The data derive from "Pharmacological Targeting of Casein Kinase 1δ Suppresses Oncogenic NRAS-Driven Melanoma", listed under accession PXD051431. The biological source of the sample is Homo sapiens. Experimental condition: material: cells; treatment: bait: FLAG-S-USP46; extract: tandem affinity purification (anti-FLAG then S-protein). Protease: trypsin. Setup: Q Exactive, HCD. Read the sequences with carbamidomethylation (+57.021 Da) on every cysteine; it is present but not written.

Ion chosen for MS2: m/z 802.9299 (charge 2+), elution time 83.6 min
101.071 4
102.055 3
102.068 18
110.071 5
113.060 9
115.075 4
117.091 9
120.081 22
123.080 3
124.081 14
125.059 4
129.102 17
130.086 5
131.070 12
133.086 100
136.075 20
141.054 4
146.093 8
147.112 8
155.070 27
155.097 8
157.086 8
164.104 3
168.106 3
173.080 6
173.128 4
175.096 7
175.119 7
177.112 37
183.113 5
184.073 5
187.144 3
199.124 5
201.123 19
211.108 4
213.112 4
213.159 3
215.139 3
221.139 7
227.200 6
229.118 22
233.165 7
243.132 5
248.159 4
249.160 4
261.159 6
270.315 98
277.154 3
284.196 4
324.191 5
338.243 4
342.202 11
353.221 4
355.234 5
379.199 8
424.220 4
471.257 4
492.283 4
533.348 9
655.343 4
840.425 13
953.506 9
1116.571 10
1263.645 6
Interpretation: EVLFYLGQYIMTK - probable
Modified residues: none | Elemental formula: C77H117N15O20S | Theoretical neutral mass: 1603.8320 Da | Matched intensity: 30% | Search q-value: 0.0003 | Precursor neutral mass: 1603.845 Da | Stretches of unproven order: E1-V2, G7-Q8
Labelled peaks:
m/z 147.11: y1
m/z 248.16: y2
m/z 379.20: y3
m/z 492.28: y4
m/z 655.34: y5
m/z 840.43: y7
m/z 953.51: y8
m/z 1116.57: y9
m/z 1263.65: y10
m/z 229.12: b2
m/z 342.20: b3
m/z 129.10: y1-H2O
m/z 130.09: y1-NH3
m/z 211.11: b2-H2O
m/z 324.19: b3-H2O
m/z 471.26: b4-H2O
m/z 102.06: a1
m/z 201.12: a2
m/z 424.22: int. LFY
m/z 101.07: immonium Q
m/z 120.08: immonium F
m/z 136.08: immonium Y